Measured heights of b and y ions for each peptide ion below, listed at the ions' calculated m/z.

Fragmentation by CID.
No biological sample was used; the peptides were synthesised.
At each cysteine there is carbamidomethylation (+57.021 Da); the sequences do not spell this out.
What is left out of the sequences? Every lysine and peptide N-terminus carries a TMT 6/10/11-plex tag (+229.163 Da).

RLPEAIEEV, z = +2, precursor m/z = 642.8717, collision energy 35
  363.229; 8 [b4++]
  386.271; 4 [b1+]
  398.748; 9 [b5++]
  455.290; 13 [b6++]
  499.355; 3 [b2+]
  519.811; 62 [b7++]
  584.332; 100 [b8++]
  725.451; 4 [b4+]
  786.388; 3 [y7+]
  796.488; 6 [b5+]
  899.472; 1 [y8+]
  909.572; 10 [b6+]
  1038.615; 9 [b7+]
  1167.657; 2 [b8+]

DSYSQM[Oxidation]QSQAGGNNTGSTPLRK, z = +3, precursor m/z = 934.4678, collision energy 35
  345.197; 50 [b1+]
  715.899; 100 [y12++]
  810.383; 50 [b5+]
  922.992; 50 [y16++]
  1229.103; 100 [y21++]

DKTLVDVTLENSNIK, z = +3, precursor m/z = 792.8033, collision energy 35
  345.197; 5 [b1+]
  345.721; 1 [y4++]
  376.276; 26 [y1+]
  402.742; 4 [y5++]
  458.797; 12 [b4++]
  489.360; 13 [y2+]
  508.331; 14 [b5++]
  565.845; 100 [b6++]
  603.403; 21 [y3+]
  615.379; 52 [b7++]
  665.903; 72 [b8++]
  690.435; 23 [y4+]
  702.455; 1 [b2+]
  722.445; 48 [b9++]
  786.966; 1 [b10++]
  803.503; 2 [b3+]
  804.478; 30 [y5+]
  843.988; 39 [b11++]
  887.504; 23 [b12++]
  916.587; 17 [b4+]
  933.520; 32 [y6+]
  944.525; 34 [b13++]
  1001.067; 22 [b14++]
  1015.655; 5 [b5+]
  1016.606; 5 [y14++]
  1046.604; 13 [y7+]
  1130.682; 11 [b6+]
  1147.652; 11 [y8+]
  1229.751; 15 [b7+]
  1246.720; 13 [y9+]
  1330.798; 4 [b8+]
  1361.747; 3 [y10+]
  1443.882; 2 [b9+]
  1460.816; 1 [y11+]
  1572.925; 1 [b10+]

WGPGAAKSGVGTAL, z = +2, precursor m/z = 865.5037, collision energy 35
  416.250; 22 [b1+]
  473.271; 17 [b2+]
  563.842; 20 [b7++]
  604.330; 1 [y7+]
  607.358; 13 [b8++]
  627.345; 8 [b4+]
  629.372; 2 [y12++]
  635.869; 39 [b9++]
  657.883; 5 [y13++]
  685.403; 73 [b10++]
  698.382; 14 [b5+]
  713.914; 41 [b11++]
  764.438; 93 [b12++]
  769.419; 12 [b6+]
  799.956; 100 [b13++]
  961.588; 15 [y8+]
  1032.625; 16 [y9+]
  1103.662; 6 [y10+]
  1126.677; 13 [b7+]
  1160.684; 5 [y11+]
  1213.709; 4 [b8+]
  1257.736; 31 [y12+]
  1270.731; 3 [b9+]
  1314.758; 52 [y13+]
  1369.799; 3 [b10+]
  1426.821; 1 [b11+]

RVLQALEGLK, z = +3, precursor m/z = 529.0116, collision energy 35
  193.639; 2 [b1++]
  243.174; 3 [b2++]
  245.184; 2 [y2++]
  299.716; 4 [b3++]
  363.745; 18 [b4++]
  376.276; 49 [y1+]
  386.271; 2 [b1+]
  399.263; 33 [b5++]
  455.805; 66 [b6++]
  485.340; 2 [b2+]
  489.360; 14 [y2+]
  520.327; 100 [b7++]
  546.381; 79 [y3+]
  548.837; 36 [b8++]
  598.424; 3 [b3+]
  605.379; 18 [b9++]
  675.424; 49 [y4+]
  726.482; 5 [b4+]
  788.508; 10 [y5+]
  797.519; 10 [b5+]
  859.545; 5 [y6+]
  910.604; 6 [b6+]
  1039.646; 2 [b7+]
  1096.668; 2 [b8+]

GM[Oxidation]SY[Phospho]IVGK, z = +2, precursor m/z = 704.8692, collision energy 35
  287.192; 24 [b1+]
  376.276; 37 [y1+]
  433.297; 100 [y2+]
  434.227; 41 [b2+]
  521.259; 6 [b3+]
  532.366; 38 [y3+]
  561.777; 1 [y7++]
  645.450; 20 [y4+]
  764.289; 4 [b4+]
  877.373; 22 [b5+]
  888.479; 22 [y5+]
  975.511; 53 [y6+]
  976.441; 84 [b6+]
  1033.463; 23 [b7+]
  1122.547; 10 [y7+]